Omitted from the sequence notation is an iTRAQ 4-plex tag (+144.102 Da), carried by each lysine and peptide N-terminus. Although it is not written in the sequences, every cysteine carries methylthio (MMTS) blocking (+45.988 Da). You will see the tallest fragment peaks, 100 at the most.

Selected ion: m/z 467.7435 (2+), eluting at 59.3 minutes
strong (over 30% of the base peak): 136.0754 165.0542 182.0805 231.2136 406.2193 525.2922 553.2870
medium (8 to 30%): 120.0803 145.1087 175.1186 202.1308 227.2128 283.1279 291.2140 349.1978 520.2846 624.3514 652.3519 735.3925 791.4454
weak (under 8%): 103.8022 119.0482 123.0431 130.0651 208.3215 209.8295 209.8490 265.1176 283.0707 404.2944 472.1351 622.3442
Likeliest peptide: GFGFVTY (99%)
Modifications: only the fixed ones
Formula: C44[13C]3H63N8[15N]O11
Calculated mass: 933.4718 Da
Precursor error: +0.7 ppm
Explained intensity: 69%
Measured neutral mass: 933.472 Da
Peptide ends: one end was not made by the enzyme
Annotation: 120.08 [Imm-F]; 136.08 [Imm-Y]; 145.11 [whole tag]; 182.08 [y1+]; 202.13 [b1+]; 265.12 [y2-H2O+]; 283.13 [y2+]; 349.20 [b2+]; 406.22 [b3+]; 525.29 [a4+]; 553.29 [b4+]; 652.35 [b5+]; 735.39 [b6-H2O+]

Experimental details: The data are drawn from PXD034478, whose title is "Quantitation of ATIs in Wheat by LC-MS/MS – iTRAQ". The study's record names Triticum aestivum and Triticum turgidum subsp. durum. Sample conditions: material: wholemeal flour (grain); extract: total extractable protein (50% 1-propanol, Tris-HCl, DTT), tryptic peptides; itraq mix: control cultivar (114, 116) and ATI-silenced line (115, 117). The peptides result from digestion with trypsin. Acquisition was done on Q Exactive HF.